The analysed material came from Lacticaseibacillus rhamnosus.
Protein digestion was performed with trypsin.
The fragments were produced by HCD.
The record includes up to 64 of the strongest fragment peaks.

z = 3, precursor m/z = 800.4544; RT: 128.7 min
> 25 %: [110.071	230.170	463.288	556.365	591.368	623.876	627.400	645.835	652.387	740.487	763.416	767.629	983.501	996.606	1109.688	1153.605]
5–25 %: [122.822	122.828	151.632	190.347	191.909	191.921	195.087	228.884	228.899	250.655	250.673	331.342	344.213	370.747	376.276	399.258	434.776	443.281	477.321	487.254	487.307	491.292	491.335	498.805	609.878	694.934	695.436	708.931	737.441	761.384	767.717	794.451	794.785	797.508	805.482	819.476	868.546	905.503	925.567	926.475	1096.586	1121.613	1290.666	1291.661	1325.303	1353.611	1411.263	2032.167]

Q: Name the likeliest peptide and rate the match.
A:
1. [TMT6plex]-NVIAIGAGALHGLGYGDNTK[TMT6plex] [99%]

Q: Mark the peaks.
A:
| m/z | ion |
|---|---|
| 110.07 | imm H |
| 195.09 | internal HG |
| 230.17 | cleaved tag |
| 344.21 | b1 |
| 376.28 | y1 |
| 443.28 | b2 |
| 477.32 | y2 |
| 556.37 | b3 |
| 591.37 | y3 |
| 623.88 | b11++ |
| 627.40 | b4 |
| 645.84 | y10++ |
| 652.39 | b12++ |
| 708.93 | b13++ |
| 737.44 | b14++ |
| 740.49 | b5 |
| 763.42 | y5 |
| 794.45 | p-H2O+++ |
| 794.79 | p-NH3+++ |
| 797.51 | b6 |
| 868.55 | b7 |
| 925.57 | b8 |
| 926.48 | y6 |
| 983.50 | y7 |
| 996.61 | b9 |
| 1096.59 | y8 |
| 1109.69 | b10 |
| 1153.61 | y9 |
| 1290.67 | y10 |
| 1291.66 | y10 13C |

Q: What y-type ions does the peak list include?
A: y1, y2, y3, y5, y6, y7, y8, y9 and y10.

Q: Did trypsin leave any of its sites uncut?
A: None.

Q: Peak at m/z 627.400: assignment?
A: mz=627.400; ion=b4; description=the first 4 residues (NVIA), charge 1+

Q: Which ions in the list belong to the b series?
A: b1, b2, b3, b4, b5, b6, b7, b8, b9, b10, b11, b12, b13 and b14.